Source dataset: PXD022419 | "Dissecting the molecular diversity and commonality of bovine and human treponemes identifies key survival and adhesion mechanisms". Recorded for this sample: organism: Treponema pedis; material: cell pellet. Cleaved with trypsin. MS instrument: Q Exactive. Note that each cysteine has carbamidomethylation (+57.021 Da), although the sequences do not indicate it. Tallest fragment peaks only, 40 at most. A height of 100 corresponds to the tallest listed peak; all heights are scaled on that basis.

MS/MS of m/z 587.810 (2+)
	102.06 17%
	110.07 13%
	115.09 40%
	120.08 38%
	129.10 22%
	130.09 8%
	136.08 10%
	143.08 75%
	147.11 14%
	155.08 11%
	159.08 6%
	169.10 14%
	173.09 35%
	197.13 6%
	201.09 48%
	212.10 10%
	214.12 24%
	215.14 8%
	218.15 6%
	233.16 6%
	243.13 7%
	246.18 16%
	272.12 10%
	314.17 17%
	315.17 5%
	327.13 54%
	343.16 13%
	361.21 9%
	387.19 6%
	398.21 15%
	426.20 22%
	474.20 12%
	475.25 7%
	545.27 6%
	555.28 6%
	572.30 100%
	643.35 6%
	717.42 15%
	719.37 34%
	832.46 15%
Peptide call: AAAELFPNDVK
Estimated confidence: confident, 99%
Elemental formula: C53H83N13O17
Calculated monoisotopic mass: 1173.6030 Da
Matched intensity: 85%
Cleavages seen: 9 of 10
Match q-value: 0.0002
Source protein: M20/M25/M40 family peptidase (TPE_0674, S5ZST7)
Protein positions: 312-322
Neutral mass: 1173.605 Da
Residues the ladder does not order: none
Matched peaks: imm(E) = 102.06, a2+ = 115.09, imm(F) = 120.08, y1-H2O+ = 129.10, y1-NH3+ = 130.09, b2+ = 143.08, y1+ = 147.11, int. AE-CO = 173.09, int. AE = 201.09, int. PN = 212.10, b3+ = 214.12, int. EL-CO = 215.14, int. EL = 243.13, y2+ = 246.18, int. AAE = 272.12, int. AEL = 314.17, a4+ = 315.17, int. PND = 327.13, b4+ = 343.16, y3+ = 361.21, int. PNDV = 426.20, int. FPND = 474.20, y4+ = 475.25, y5-NH3+ = 555.28, y5+ = 572.30, y6+ = 719.37, y7+ = 832.46